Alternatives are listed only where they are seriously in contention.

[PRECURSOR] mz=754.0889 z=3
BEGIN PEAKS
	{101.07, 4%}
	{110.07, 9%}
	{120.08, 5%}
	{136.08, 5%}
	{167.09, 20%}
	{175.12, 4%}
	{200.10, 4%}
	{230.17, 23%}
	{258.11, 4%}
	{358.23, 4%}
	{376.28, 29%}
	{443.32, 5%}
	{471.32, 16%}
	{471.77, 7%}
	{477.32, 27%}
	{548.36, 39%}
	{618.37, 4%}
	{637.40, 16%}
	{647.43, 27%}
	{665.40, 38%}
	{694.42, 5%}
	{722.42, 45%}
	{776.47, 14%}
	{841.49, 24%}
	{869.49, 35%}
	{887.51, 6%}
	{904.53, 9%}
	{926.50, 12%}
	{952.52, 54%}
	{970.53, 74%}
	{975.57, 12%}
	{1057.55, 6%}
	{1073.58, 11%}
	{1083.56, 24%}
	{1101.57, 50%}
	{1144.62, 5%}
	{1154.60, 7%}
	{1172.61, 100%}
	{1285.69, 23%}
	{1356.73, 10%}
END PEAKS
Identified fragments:
1172.61,b9
970.53,b7
952.52,b7-H2O
1101.57,b8
722.42,b5
548.36,y3
665.40,b4
869.49,b6
376.28,y1
647.43,y4
477.32,y2
841.49,a6
1083.56,b8-H2O
1285.69,b10
230.17,whole tag
471.32,b3
637.40,a4
776.47,y5
975.57,y7
1073.58,a8
1356.73,b11
110.07,immonium H
904.53,y6
1154.60,b9-H2O
887.51,y6-NH3
1144.62,a9
443.32,a3
120.08,immonium F
694.42,a5
200.10,AQ internal
258.11,QE internal
101.07,immonium Q
358.23,b2
Suggested sequence: [+229.1629]-AGLH[+57.0215]GFTMALAQEVATK[+229.1629]
Certainty: good
Modified residues: a TMT 6/10/11-plex tag on the N-terminus, carbamidomethylation on H4 and a TMT 6/10/11-plex tag on K17
Theoretical neutral mass: 2259.2451 Da
Intensity explained: 93%
Species: Cupriavidus necator
Neutral mass: 2259.245 Da
Order not fixed by the main ion series: A1-G2

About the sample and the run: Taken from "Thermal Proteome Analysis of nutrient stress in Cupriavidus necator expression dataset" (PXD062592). The sample was obtained from Cupriavidus necator H16. Digestion enzyme: trypsin. The mass spectrometer used for acquisition was Q Exactive. These are deconvoluted peaks, so an ion of higher charge, the precursor included, can appear at its 1+ m/z.